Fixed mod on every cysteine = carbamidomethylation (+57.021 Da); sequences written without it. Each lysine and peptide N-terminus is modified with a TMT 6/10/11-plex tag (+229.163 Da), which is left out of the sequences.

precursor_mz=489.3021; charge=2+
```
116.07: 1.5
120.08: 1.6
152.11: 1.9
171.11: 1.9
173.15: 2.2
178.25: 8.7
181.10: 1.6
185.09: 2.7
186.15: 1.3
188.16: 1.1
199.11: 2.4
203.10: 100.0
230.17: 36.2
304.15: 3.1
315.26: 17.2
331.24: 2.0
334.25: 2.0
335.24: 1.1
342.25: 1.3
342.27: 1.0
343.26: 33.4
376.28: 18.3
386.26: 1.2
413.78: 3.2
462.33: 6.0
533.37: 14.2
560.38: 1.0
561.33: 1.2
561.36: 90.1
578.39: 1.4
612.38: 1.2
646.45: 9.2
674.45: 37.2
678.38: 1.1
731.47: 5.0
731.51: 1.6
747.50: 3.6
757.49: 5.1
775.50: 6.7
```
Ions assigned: 203.10 y2+; 304.15 y3+; 343.26 b1+; 561.36 b3+; 674.45 b4+; 775.50 b5+; 185.09 y2-H2O+; 757.49 b5-H2O+; 315.26 a1+; 462.33 a2+; 533.37 a3+; 646.45 a4+; 747.50 a5+; 171.11 int. TP-CO; 181.10 int. TP-H2O; 199.11 int. TP; 120.08 imm(F); 230.17 intact tag
Plausible peptides:
#1 IFALTPS (85%)
#2 other (15%)
Theoretical neutral mass: 976.5796 Da; Error: +10.2 ppm; Organism: Desulfitobacterium hafniense

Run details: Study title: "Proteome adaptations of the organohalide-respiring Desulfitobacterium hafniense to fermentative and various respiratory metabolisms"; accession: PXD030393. The analysed material came from Desulfitobacterium hafniense DCB-2. enzyme=trypsin. The spectra come from Orbitrap Fusion Lumos, and fragmentation was by HCD.